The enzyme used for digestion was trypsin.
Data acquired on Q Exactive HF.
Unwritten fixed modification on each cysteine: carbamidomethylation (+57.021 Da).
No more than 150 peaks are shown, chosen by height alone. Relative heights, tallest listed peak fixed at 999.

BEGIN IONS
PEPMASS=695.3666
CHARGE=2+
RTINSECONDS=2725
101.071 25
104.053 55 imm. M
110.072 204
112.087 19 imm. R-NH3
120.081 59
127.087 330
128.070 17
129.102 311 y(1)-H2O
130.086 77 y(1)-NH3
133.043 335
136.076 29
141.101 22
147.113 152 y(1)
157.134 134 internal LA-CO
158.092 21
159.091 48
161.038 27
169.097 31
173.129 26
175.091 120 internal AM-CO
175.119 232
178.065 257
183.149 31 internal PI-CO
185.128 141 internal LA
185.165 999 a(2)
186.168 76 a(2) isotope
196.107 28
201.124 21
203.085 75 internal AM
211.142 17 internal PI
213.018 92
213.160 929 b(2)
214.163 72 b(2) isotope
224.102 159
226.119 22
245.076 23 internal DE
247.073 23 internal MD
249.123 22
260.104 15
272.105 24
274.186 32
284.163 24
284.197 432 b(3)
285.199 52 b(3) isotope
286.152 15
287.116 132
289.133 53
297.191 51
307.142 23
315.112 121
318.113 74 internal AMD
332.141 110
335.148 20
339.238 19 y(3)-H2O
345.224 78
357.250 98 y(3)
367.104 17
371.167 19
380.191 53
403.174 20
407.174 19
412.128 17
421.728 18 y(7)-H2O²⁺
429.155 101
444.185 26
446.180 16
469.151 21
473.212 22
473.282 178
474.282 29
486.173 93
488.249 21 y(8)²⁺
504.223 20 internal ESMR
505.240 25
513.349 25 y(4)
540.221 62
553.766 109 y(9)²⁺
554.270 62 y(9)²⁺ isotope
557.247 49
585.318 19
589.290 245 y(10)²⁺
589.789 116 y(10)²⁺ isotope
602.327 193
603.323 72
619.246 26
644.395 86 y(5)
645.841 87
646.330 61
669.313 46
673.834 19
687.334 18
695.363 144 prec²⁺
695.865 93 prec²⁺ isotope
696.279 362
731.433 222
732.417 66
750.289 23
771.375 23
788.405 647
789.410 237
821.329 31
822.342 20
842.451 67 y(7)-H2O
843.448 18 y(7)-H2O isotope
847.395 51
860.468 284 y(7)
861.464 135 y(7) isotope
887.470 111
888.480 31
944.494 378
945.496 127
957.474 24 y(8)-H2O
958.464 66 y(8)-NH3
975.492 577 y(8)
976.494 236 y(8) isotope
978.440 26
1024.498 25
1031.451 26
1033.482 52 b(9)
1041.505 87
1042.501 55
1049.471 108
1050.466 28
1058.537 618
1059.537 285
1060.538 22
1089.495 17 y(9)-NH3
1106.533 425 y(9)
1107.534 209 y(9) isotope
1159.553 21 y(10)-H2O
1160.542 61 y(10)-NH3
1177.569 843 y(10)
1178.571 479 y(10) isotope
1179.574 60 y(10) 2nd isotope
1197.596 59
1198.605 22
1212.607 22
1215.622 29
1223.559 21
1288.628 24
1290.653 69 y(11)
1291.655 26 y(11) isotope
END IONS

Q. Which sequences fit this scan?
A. {"VLAMDESMRPIK": 0.99}

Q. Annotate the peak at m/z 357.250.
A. For m/z 357.250, the assignment is y(3): the last 3 residues (PIK), charge 1+.

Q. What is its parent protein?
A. Uncharacterized protein (DPMN_187041, A0A9D4I8P9), residues 150 to 161; number of other genes with the same peptide: 2.

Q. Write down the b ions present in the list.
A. b2, b3 and b9.